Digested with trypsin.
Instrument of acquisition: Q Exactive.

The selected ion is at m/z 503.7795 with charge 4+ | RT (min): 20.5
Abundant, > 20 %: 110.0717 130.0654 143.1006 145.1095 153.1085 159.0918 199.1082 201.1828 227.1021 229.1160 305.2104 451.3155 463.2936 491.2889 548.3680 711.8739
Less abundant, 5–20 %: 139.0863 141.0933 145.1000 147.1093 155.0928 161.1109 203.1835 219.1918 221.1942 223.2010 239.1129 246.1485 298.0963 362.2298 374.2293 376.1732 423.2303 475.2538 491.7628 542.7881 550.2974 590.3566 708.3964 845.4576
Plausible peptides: {"[iTRAQ8plex]-WVPEITHHC[Carbamidomethyl]PK[iTRAQ8plex]": "99%"}
Precursor error: -1.7 ppm; Explained intensity: 62%; Bonds covered: 7 of 10; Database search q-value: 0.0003; Taxon: Ctenopharyngodon idella; Neutral mass: 2011.089 Da; Stretches of unproven order: P3-T6
Interpreted peaks: {"y1": 451.3155, "y2": 548.3680, "y3": 708.3964, "y4": 845.4576, "y4^2": 423.2303, "y5^2": 491.7628, "y9^2": 711.8739, "b1": 491.2889, "b2": 590.3566, "a1": 463.2936, "int PE-CO": 199.1082, "int PE": 227.1021, "int TH": 239.1129, "int HC[Carbamidomethyl]": 298.0963, "int THH": 376.1732, "H immonium": 110.0717, "W immonium": 159.0918, "intact tag": 305.2104}